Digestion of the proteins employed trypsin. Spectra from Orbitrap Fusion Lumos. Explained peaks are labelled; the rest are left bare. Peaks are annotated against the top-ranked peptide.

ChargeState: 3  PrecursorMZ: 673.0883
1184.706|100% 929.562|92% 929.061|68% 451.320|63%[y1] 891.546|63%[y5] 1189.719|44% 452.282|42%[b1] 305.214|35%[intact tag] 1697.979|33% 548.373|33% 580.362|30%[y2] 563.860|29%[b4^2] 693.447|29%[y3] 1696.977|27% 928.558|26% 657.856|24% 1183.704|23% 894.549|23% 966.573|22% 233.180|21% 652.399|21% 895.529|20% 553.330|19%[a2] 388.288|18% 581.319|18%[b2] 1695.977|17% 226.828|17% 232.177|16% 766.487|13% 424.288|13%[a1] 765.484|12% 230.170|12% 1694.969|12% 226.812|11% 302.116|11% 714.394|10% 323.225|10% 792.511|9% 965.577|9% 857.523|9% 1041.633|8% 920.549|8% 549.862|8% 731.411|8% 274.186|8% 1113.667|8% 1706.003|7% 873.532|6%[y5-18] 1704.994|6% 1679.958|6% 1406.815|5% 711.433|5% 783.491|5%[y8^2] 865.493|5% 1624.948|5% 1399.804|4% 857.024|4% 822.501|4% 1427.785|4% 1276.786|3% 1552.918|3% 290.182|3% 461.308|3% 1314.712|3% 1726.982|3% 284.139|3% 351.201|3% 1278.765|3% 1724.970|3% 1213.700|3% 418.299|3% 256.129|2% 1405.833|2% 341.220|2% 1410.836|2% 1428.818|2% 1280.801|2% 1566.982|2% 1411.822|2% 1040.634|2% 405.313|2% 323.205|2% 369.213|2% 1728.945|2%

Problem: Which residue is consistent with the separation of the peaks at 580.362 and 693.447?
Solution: The gap is 113.085, which matches leucine or isoleucine (L/I), residue mass 113.084.

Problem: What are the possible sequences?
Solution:
* (+304.21)-FELK(+304.21)PTLEK(+304.21), 99%

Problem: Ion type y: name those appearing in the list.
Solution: y1, y2, y3, y5 and y8.

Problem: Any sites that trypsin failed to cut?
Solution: Missed sites: 0.

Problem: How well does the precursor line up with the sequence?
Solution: Computed m/z 673.0886, giving -0.5 ppm error.

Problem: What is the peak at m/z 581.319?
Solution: m/z 581.319 = b2; the first 2 residues (FE), charge 1+.